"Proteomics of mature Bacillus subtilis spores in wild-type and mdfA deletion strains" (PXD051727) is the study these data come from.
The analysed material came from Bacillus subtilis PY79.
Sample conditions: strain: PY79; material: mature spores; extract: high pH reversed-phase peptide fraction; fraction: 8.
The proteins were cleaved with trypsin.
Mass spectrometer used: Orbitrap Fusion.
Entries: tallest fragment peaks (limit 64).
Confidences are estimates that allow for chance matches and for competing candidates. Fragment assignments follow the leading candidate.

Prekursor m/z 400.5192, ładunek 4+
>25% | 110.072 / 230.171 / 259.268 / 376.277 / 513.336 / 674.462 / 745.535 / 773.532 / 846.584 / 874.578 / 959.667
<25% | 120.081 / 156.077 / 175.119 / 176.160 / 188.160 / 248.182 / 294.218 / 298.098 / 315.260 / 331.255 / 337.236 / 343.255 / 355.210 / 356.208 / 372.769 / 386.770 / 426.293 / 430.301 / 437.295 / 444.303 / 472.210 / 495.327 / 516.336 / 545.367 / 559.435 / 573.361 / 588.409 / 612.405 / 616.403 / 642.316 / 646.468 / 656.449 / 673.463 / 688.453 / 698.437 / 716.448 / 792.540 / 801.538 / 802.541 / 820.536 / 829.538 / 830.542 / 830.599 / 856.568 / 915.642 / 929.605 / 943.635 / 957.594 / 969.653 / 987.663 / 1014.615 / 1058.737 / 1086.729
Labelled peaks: 376.277 is y1, 513.336 is y2, 612.405 is y3, 294.218 is b1++, 674.462 is b2, 773.532 is b3, 874.578 is b4, 987.663 is b5, 1086.729 is b6, 495.327 is y2-H2O, 656.449 is b2-H2O, 856.568 is b4-H2O, 969.653 is b5-H2O, 559.435 is a1, 646.468 is a2, 745.535 is a3, 846.584 is a4, 959.667 is a5, 1058.737 is a6, 110.072 is imm H, 230.171 is whole tag
Best candidate: [TMT6plex]-K[TMT6plex]SVTLVHK[TMT6plex] (99%)
Mods: a TMT 6/10/11-plex tag on the N-terminus, a TMT 6/10/11-plex tag on K1 and a TMT 6/10/11-plex tag on K8; Chemical formula: C65[13C]12H134N15[15N]3O17; Calculated monoisotopic mass: 1598.0488 Da; Precursor mass error: -0.7 ppm; Intensity explained: 66%; Bond coverage: 7 of 7; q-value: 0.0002; Source protein: Isocitrate dehydrogenase [NADP] (icd, P39126); Residues: 214-221; Taxon: Bacillus subtilis; Order taken from the database: none